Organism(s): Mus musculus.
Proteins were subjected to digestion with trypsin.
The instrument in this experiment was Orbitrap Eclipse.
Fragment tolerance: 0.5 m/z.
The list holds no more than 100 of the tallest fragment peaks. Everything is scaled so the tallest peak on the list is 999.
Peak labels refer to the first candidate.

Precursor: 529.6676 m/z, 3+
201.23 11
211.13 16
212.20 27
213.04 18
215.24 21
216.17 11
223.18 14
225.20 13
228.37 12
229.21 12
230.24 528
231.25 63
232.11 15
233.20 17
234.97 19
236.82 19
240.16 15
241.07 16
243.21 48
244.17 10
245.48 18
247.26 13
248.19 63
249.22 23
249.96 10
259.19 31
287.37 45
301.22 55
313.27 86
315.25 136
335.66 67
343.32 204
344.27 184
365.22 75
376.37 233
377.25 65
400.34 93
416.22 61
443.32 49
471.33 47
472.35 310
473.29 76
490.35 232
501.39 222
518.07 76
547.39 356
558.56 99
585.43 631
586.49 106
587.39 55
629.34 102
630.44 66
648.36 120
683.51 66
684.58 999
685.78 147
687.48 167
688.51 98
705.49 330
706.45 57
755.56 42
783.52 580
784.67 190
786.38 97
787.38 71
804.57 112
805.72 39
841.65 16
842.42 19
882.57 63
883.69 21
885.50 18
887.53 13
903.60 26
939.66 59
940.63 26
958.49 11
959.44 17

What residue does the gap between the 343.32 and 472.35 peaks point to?
A difference of 129.03 is observed; it matches glutamate (E), residue mass 129.04.

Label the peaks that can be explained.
[(376.37, "y1"), (490.35, "y2"), (547.39, "y3"), (648.36, "y4"), (705.49, "y5"), (804.57, "y6"), (903.60, "y7"), (558.56, "y9++"), (343.32, "b1"), (472.35, "b2"), (585.43, "b3"), (684.58, "b4"), (783.52, "b5"), (882.57, "b6"), (939.66, "b7"), (687.48, "y5-H2O"), (443.32, "y7-H2O++"), (315.25, "a1"), (377.25, "y1 isotope"), (473.29, "b2 isotope"), (586.49, "b3 isotope"), (688.51, "y5-H2O isotope"), (706.45, "y5 isotope"), (784.67, "b5 isotope"), (805.72, "y6 isotope"), (883.69, "b6 isotope"), (940.63, "b7 isotope")]

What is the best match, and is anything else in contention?
[+229.1629]-IEIVVVGTGNK[+229.1629]
Confidence in the match: very high

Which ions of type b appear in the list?
b1, b2, b3, b4, b5, b6 and b7.

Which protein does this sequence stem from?
NADH dehydrogenase [ubiquinone] 1 alpha subcomplex assembly factor 3 (Ndufaf3, Q9JKL4), residues 113 to 123.

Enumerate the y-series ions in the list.
y1, y2, y3, y4, y5, y6, y7 and y9.